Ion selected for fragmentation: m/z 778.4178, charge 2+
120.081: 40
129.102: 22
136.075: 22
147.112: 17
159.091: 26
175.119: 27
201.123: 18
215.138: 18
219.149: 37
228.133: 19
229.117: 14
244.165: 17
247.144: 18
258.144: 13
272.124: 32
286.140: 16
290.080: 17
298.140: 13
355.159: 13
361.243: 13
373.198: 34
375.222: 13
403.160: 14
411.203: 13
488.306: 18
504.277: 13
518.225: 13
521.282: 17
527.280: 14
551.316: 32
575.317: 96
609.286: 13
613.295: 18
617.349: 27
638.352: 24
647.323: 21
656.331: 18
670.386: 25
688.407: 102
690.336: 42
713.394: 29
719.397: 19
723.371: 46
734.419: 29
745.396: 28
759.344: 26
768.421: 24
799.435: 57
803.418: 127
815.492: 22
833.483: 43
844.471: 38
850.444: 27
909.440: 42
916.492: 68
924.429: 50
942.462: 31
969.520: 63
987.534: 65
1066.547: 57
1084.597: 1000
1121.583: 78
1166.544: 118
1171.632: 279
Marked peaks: 129.102 [a2], 175.119 [y1], 201.123 [LS internal], 229.117 [DL internal], 272.124 [b3], 286.140 [GDL internal], 504.277 [y4], 575.317 [y5], 690.336 [y6], 803.418 [y7], 916.492 [y8], 969.520 [y9-H2O], 987.534 [y9], 1084.597 [y10], 1121.583 [b12-H2O], 1171.632 [y11]
Candidate sequences: {"VGDLSPAILDASLER": "almost certain, 99%"}
Modifications: none; Mass error: -2.8 ppm; Share of listed intensity explained: 59%; Bond coverage: 10 of 14; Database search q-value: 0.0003; Source protein: Uncharacterized protein (PPAR00522_LOCUS10437, A0A7S0YDG7); Residues: 63-77; Neutral mass: 1554.821 Da

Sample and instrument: Sampled organism(s): Polytomella sp. SAG 198.80. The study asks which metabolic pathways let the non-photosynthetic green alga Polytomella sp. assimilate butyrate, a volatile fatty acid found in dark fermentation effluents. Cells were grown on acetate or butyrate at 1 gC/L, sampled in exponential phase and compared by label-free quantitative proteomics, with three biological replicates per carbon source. Experimental condition: strain: SAG 198.80; material: cells; medium: HBP medium with butyrate (1 gC/L); time: exponential growth phase. Proteins were digested with trypsin. Mass spectrometer: Q Exactive HF.